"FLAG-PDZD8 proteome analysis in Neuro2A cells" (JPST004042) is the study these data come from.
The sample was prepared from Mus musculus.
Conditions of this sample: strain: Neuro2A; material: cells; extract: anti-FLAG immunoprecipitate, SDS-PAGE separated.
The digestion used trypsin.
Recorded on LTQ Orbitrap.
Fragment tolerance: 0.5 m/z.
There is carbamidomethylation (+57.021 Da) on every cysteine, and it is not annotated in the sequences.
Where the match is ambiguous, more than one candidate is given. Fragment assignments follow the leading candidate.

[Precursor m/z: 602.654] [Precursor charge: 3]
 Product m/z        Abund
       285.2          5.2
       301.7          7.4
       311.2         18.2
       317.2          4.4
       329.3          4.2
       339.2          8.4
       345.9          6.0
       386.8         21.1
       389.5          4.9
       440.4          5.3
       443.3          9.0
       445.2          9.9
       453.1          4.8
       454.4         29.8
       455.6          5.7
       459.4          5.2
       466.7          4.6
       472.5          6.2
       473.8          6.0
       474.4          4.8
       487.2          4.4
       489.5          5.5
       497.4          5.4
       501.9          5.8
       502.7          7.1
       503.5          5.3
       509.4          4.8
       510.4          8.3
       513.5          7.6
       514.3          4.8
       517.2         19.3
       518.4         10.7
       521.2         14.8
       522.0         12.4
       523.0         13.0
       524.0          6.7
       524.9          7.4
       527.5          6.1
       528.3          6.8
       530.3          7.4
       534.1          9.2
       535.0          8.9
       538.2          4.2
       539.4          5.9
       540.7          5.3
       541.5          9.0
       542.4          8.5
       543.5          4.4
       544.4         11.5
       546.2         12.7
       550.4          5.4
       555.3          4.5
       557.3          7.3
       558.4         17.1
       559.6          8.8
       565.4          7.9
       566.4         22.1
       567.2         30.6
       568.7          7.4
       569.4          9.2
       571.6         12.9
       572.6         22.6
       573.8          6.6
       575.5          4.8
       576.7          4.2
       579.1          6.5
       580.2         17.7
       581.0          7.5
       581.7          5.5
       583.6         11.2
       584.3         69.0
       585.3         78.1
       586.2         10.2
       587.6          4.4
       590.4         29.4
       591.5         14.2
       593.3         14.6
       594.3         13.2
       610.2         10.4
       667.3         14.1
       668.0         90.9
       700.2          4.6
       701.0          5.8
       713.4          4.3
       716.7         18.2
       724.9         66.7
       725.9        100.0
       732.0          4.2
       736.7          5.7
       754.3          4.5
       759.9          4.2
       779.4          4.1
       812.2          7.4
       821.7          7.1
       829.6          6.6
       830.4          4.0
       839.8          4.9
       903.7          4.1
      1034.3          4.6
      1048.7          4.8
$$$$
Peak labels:
339.2	b4-H2O or y9-H2O+++
443.3	y8++
517.2	b10++ or y9++
559.6	y16+++
566.4	y10++
584.3	y5-H2O
585.3	y5-NH3
586.2	y5-NH3 M+1
593.3	b12-H2O++
610.2	y11++
667.3	y12++
724.9	y13++
Peptide call: EGGLDDSVFIAVKEIGR picked at isotope +1 [near certain]
Modifications: none; Elemental formula: C79H129N21O27; Monoisotopic mass: 1803.9367 Da; Share of listed intensity explained: 26%; Protein: PDZ domain-containing protein 8 (Pdzd8, B9EJ80); Protein positions: 998-1014; Organism: Mus musculus; Precursor neutral mass: 1804.940 Da (M+1 peak); Residues whose order the peaks leave open: G2-L4, V8-F9, I10-R17